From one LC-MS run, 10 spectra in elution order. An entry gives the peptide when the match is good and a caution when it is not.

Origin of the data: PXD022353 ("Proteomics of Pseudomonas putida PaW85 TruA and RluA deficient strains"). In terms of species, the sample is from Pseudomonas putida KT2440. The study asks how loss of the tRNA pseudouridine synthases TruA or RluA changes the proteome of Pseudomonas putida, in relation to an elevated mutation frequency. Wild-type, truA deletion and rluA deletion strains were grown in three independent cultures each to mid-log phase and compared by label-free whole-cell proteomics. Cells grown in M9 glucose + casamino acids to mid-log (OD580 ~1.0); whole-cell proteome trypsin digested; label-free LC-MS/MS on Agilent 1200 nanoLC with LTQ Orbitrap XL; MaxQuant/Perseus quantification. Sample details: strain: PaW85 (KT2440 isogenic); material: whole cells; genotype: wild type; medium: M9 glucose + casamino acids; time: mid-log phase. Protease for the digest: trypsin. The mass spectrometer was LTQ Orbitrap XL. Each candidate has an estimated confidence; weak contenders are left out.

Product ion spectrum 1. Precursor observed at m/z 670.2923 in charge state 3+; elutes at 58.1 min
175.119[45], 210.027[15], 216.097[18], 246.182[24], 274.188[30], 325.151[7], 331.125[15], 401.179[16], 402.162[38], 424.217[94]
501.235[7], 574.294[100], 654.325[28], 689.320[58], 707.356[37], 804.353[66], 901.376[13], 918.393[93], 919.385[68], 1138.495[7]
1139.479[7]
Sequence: TNN[+0.9840]AVQQNGYNDDGNEVR
How sure: 0.85
Other candidates: TN[+0.9840]NAVQQNGYNDDGNEVR (confidence 0.05); TNNAVQQN[+0.9840]GYNDDGNEVR (confidence 0.05)
The doubt is over which residue is modified.
PTMs: deamidation on N3
Intensity explained: 62%
From protein: Outer-membrane porin D (oprQ, Q88R66)
Species: Pseudomonas putida
Residues the ladder does not order: T1-N2, Q6-N8, G9-Y10, G14-E16
Fragment annotation, assuming the first:
175.119[45] <y1>, 210.027[15] <n/a>, 216.097[18] <b2>, 246.182[24] <n/a>, 274.188[30] <y2>, 325.151[7] <n/a>, 331.125[15] <b3>, 401.179[16] <n/a>, 402.162[38] <b4>, 424.217[94] <n/a>
501.235[7] <b5>, 574.294[100] <y5>, 654.325[28] <n/a>, 689.320[58] <y6>, 707.356[37] <n/a>, 804.353[66] <y7>, 901.376[13] <y8-NH3>, 918.393[93] <y8>, 919.385[68] <n/a>, 1138.495[7] <y10>
1139.479[7] <n/a>

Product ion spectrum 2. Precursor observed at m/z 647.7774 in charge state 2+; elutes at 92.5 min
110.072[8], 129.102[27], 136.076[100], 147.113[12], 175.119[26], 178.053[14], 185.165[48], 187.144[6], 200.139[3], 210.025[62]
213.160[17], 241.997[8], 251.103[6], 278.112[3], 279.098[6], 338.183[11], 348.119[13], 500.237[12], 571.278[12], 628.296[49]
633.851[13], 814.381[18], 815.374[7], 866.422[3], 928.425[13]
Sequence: DSYNWGAGMHR at M+1
How sure: 0.99
PTMs: none
Intensity explained: 52%
From protein: Cytochrome c family protein (PP_3822, Q88GA3)
Species: Pseudomonas putida
Residues the ladder does not order: D1-Y3, G8-H10
Fragment annotation:
110.072[8] <immonium H>, 129.102[27] <n/a>, 136.076[100] <immonium Y>, 147.113[12] <n/a>, 175.119[26] <y1>, 178.053[14] <n/a>, 185.165[48] <n/a>, 187.144[6] <n/a>, 200.139[3] <n/a>, 210.025[62] <n/a>
213.160[17] <n/a>, 241.997[8] <n/a>, 251.103[6] <int(SY)>, 278.112[3] <int(YN)>, 279.098[6] <n/a>, 338.183[11] <n/a>, 348.119[13] <b3-H2O>, 500.237[12] <y4>, 571.278[12] <y5>, 628.296[49] <y6>
633.851[13] <n/a>, 814.381[18] <y7>, 815.374[7] <n/a>, 866.422[3] <n/a>, 928.425[13] <y8>

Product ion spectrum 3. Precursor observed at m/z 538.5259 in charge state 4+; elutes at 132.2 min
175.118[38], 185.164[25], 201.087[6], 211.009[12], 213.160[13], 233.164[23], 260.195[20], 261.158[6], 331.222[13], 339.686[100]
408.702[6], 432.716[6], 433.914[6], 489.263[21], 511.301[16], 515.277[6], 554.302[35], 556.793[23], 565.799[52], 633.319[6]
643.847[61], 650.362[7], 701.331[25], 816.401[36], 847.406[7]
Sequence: TGNKFERPVTVGYM[+15.9949]YMLK at M+1
How sure: 0.85
PTMs: oxidation on M14
Intensity explained: 46%
From protein: DNA-directed RNA polymerase subunit beta (rpoB, Q88QP2)
Species: Pseudomonas putida
Residues the ladder does not order: T1-V9, V11-G12, Y15-M16, L17-K18
Fragment annotation:
175.118[38] <n/a>, 185.164[25] <n/a>, 201.087[6] <n/a>, 211.009[12] <n/a>, 213.160[13] <n/a>, 233.164[23] <n/a>, 260.195[20] <y2>, 261.158[6] <n/a>, 331.222[13] <n/a>, 339.686[100] <n/a>
408.702[6] <b7-NH3++>, 432.716[6] <n/a>, 433.914[6] <n/a>, 489.263[21] <n/a>, 511.301[16] <n/a>, 515.277[6] <b9++>, 554.302[35] <y4>, 556.793[23] <b10-H2O++>, 565.799[52] <b10++>, 633.319[6] <n/a>
643.847[61] <b12++>, 650.362[7] <n/a>, 701.331[25] <y5>, 816.401[36] <b7-NH3>, 847.406[7] <n/a>

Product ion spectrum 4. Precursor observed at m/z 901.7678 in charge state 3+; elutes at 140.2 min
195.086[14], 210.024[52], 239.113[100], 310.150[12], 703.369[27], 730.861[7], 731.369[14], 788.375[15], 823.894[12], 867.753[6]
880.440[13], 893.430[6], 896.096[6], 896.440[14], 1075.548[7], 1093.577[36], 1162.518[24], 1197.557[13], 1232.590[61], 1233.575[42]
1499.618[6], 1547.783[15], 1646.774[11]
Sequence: THADEFELIAN[+0.9840]GIKNETDTGEQIR at M+1
How sure: 0.90
PTMs: deamidation on N11
Intensity explained: 58%
From protein: Ribose ABC transporter, periplasmic ribose-binding subunit (rbsB, Q88K38)
Species: Pseudomonas putida
Residues the ladder does not order: T1-H2, D4-L8, G12-K14, N15-D18, T19-R24
Fragment annotation:
195.086[14] <n/a>, 210.024[52] <n/a>, 239.113[100] <b2>, 310.150[12] <b3>, 703.369[27] <y6>, 730.861[7] <y13++>, 731.369[14] <y13++ M+1>, 788.375[15] <y14++>, 823.894[12] <y15++>, 867.753[6] <n/a>
880.440[13] <y16++>, 893.430[6] <n/a>, 896.096[6] <n/a>, 896.440[14] <n/a>, 1075.548[7] <n/a>, 1093.577[36] <n/a>, 1162.518[24] <y10>, 1197.557[13] <n/a>, 1232.590[61] <y22++>, 1233.575[42] <n/a>
1499.618[6] <n/a>, 1547.783[15] <n/a>, 1646.774[11] <y15>

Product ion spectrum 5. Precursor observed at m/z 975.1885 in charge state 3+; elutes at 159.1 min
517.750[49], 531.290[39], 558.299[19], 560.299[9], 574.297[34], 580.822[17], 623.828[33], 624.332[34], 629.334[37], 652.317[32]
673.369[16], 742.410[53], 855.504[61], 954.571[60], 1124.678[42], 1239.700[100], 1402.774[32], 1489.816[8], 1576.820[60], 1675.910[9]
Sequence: ANPDLDKGSHIVVSSYN[+0.9840]GIVLLAGQTPR at M+1
How sure: 0.90
PTMs: deamidation on N17
Intensity explained: 69%
Residues the ladder does not order: A1-V12, G18-I19, G24-R28
Fragment annotation:
517.750[49] <n/a>, 531.290[39] <n/a>, 558.299[19] <y5>, 560.299[9] <n/a>, 574.297[34] <n/a>, 580.822[17] <n/a>, 623.828[33] <n/a>, 624.332[34] <b12++>, 629.334[37] <y6>, 652.317[32] <n/a>
673.369[16] <n/a>, 742.410[53] <y7>, 855.504[61] <y8>, 954.571[60] <y9>, 1124.678[42] <y11>, 1239.700[100] <y12>, 1402.774[32] <y13>, 1489.816[8] <y14>, 1576.820[60] <y15>, 1675.910[9] <y16>

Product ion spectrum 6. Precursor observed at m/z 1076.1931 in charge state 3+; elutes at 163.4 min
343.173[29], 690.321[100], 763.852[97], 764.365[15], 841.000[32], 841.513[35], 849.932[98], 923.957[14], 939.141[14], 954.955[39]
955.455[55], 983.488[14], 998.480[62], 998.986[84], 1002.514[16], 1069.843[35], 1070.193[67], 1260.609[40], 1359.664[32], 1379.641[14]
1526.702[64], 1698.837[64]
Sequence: RADTQHQGGLWEFPGGKVEEGESVEAALAR at M+2
How sure: 0.60
Fragment annotation:
343.173[29] <b3>, 690.321[100] <b12++>, 763.852[97] <b13++>, 764.365[15] <n/a>, 841.000[32] <n/a>, 841.513[35] <n/a>, 849.932[98] <y17++>, 923.957[14] <n/a>, 939.141[14] <n/a>, 954.955[39] <n/a>
955.455[55] <n/a>, 983.488[14] <n/a>, 998.480[62] <n/a>, 998.986[84] <n/a>, 1002.514[16] <y10>, 1069.843[35] <prec-NH3+++>, 1070.193[67] <n/a>, 1260.609[40] <y12>, 1359.664[32] <y13>, 1379.641[14] <b12>
1526.702[64] <b13>, 1698.837[64] <y17>

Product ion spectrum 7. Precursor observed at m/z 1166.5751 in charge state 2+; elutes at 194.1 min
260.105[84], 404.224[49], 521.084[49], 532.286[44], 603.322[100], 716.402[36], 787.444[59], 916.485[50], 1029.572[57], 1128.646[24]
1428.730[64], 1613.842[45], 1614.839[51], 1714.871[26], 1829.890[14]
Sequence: MQLEDTGQGNEVLEALAQTQR at M+1
How sure: 0.90
PTMs: none
Intensity explained: 93%
From protein: Chemotaxis protein CheA (PP_1492, Q88MS6)
Species: Pseudomonas putida
Residues the ladder does not order: M1-Q2, L3-E4, G7-Q8, G9-E11, T19-R21
Fragment annotation:
260.105[84] <b2>, 404.224[49] <y3>, 521.084[49] <n/a>, 532.286[44] <y4>, 603.322[100] <y5>, 716.402[36] <y6>, 787.444[59] <y7>, 916.485[50] <y8>, 1029.572[57] <y9>, 1128.646[24] <y10>
1428.730[64] <y13>, 1613.842[45] <y15>, 1614.839[51] <y15 M+1>, 1714.871[26] <y16>, 1829.890[14] <y17>

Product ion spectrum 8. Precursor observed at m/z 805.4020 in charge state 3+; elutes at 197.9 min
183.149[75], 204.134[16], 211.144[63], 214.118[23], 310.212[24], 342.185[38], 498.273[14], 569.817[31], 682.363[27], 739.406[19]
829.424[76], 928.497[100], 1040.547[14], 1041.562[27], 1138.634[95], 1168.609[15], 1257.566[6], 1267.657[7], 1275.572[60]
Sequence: VNAAFHSFGGGTEPIVFYC[+57.0215]VIK at M+1
How sure: 0.90
PTMs: carbamidomethylation on C19
Intensity explained: 84%
From protein: Lipoprotein (PP_5710, A0A140FWR3)
Species: Pseudomonas putida
Residues the ladder does not order: V1-N2, A3-T12, Y18-K22
Fragment annotation:
183.149[75] <int(PI-CO)>, 204.134[16] <n/a>, 211.144[63] <int(PI)>, 214.118[23] <b2>, 310.212[24] <int(PIV)>, 342.185[38] <n/a>, 498.273[14] <n/a>, 569.817[31] <y9++>, 682.363[27] <y5>, 739.406[19] <n/a>
829.424[76] <y6>, 928.497[100] <y7>, 1040.547[14] <n/a>, 1041.562[27] <y8>, 1138.634[95] <y9>, 1168.609[15] <n/a>, 1257.566[6] <b13-H2O>, 1267.657[7] <y10>, 1275.572[60] <b13>

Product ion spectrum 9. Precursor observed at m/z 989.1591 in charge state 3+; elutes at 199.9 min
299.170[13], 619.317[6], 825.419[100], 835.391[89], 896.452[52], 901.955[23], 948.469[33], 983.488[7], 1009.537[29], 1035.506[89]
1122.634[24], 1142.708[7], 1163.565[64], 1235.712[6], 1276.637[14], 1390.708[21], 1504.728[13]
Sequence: SQLGAVQN[+0.9840]RFDSTVANLQSISENSTAAR
How sure: 0.40
Other candidates: SQ[+0.9840]LGAVQNRFDSTVANLQSISENSTAAR (confidence 0.25); SQLGAVQ[+0.9840]NRFDSTVANLQSISENSTAAR (confidence 0.15)
The doubt is over which residue is modified.
Fragment annotation, assuming the first:
299.170[13] <int(QLG)>, 619.317[6] <y6>, 825.419[100] <n/a>, 835.391[89] <y8>, 896.452[52] <n/a>, 901.955[23] <b17++>, 948.469[33] <y9>, 983.488[7] <prec-NH3+++>, 1009.537[29] <n/a>, 1035.506[89] <y10>
1122.634[24] <n/a>, 1142.708[7] <n/a>, 1163.565[64] <y11>, 1235.712[6] <n/a>, 1276.637[14] <y12>, 1390.708[21] <n/a>, 1504.728[13] <b14>

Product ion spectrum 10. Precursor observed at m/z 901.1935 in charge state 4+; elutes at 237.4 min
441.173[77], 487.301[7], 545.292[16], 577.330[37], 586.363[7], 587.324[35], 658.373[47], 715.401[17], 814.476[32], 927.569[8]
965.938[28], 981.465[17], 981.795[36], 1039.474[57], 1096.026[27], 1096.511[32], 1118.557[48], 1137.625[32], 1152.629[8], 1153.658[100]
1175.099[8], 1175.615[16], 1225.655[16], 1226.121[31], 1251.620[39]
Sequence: VASSSLIPNNDPTLLFTNAGMNQFKDC[+57.0215]FLGAEK at M+2
How sure: 0.55
Fragment annotation:
441.173[77] <int(PNND)>, 487.301[7] <n/a>, 545.292[16] <b6>, 577.330[37] <n/a>, 586.363[7] <n/a>, 587.324[35] <n/a>, 658.373[47] <b7>, 715.401[17] <n/a>, 814.476[32] <n/a>, 927.569[8] <n/a>
965.938[28] <y17++>, 981.465[17] <y26+++>, 981.795[36] <y26+++ M+1>, 1039.474[57] <y18++>, 1096.026[27] <y19++>, 1096.511[32] <n/a>, 1118.557[48] <n/a>, 1137.625[32] <n/a>, 1152.629[8] <n/a>, 1153.658[100] <n/a>
1175.099[8] <n/a>, 1175.615[16] <n/a>, 1225.655[16] <n/a>, 1226.121[31] <n/a>, 1251.620[39] <y22++>